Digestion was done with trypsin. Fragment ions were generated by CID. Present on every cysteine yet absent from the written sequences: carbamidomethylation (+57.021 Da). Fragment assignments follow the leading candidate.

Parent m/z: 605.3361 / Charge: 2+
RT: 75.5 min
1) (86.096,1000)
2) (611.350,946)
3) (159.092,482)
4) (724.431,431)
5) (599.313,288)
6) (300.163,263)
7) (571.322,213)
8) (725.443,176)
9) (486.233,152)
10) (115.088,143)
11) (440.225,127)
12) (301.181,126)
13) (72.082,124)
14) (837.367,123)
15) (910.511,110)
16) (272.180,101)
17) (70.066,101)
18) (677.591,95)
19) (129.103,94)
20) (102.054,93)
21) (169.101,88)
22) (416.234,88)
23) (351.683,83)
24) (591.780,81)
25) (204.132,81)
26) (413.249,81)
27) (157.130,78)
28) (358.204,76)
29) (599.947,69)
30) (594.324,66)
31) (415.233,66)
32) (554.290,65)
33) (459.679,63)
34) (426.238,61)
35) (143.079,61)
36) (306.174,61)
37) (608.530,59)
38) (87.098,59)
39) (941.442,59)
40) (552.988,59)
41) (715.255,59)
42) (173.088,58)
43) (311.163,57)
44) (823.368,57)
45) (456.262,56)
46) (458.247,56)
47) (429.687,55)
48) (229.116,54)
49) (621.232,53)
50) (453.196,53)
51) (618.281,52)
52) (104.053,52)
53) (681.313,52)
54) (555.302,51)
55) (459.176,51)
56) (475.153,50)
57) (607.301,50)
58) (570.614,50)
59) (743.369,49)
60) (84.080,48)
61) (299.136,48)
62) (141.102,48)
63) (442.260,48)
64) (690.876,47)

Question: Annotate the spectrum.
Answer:
y2 +GK 204.132
y3 +P 301.181
y4 +N 415.233
y6 +PV 611.350
y6 2+ 306.174
y7 +L 724.431
y8 +W 910.511
b4 486.233
b5 +L 599.313
y6-NH3 594.324
a5 571.322
int. DL 229.116
Imm-P 70.066
Imm-V 72.082
Imm-K-NH3 84.080
Imm-L/I 86.096
Imm-W 159.092
Imm-L/I M+1 87.098

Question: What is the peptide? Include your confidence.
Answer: ADLWLPVNPGK
Match confidence: 0.99

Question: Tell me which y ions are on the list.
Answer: y2, y3, y4, y6, y7 and y8.

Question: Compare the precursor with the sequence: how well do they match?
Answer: From the calculated m/z, 605.3350, an error of +1.9 ppm follows.

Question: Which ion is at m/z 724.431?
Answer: m/z 724.431 is assigned as y7, that is, the last 7 residues (LPVNPGK), charge 1+.

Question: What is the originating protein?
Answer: Dimethyl sulfoxide reductase (dmsA, I3R6N6), residues 276 to 286.